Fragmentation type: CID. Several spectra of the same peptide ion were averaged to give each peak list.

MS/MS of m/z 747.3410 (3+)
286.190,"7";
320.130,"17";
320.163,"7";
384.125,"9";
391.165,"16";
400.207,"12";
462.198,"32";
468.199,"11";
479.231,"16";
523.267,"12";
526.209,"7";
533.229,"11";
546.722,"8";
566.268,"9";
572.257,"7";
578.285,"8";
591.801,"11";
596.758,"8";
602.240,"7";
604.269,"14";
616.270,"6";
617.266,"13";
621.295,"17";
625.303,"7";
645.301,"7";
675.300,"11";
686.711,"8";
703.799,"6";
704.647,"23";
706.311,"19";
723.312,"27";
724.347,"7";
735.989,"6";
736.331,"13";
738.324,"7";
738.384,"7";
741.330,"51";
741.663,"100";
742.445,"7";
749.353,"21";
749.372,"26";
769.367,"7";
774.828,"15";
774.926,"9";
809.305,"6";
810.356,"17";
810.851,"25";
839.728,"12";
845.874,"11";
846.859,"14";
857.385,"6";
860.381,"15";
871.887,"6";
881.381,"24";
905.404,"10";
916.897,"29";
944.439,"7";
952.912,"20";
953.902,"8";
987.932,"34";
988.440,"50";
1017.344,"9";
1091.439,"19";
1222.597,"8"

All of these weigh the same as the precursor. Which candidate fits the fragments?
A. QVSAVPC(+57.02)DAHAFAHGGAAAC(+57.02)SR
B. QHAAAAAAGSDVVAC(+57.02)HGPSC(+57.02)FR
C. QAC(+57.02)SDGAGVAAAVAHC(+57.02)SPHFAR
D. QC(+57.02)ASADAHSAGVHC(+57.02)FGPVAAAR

It's B: QHAAAAAAGSDVVAC(+57.02)HGPSC(+57.02)FR. Ion matches (b and y): 5 for A, 13 for B, 1 for C and 1 for D.

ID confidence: 99%
Marked peaks: 320.130 (b3-17) | 391.165 (b4-17) | 462.198 (b5-17) | 468.199 (internal VAC(+57.02)H) | 479.231 (b5) | 533.229 (b6-17) | 566.268 (b13-18^2) | 604.269 (b7-17) | 621.295 (b7) | 645.301 (y11^2) | 675.300 (b8-17) | 704.647 (y21^3) | 706.311 (y6-17) | 723.312 (y6) | 741.330 (precursor-18^3) | 741.663 (precursor-17^3) | 749.372 (b9) | 774.828 (y14^2) | 810.356 (y15^2) | 810.851 (y15^2 isotope) | 845.874 (y16^2) | 860.381 (y7) | 881.381 (y17^2) | 916.897 (y18^2) | 987.932 (y20^2) | 988.440 (y20^2 isotope) | 1091.439 (y9)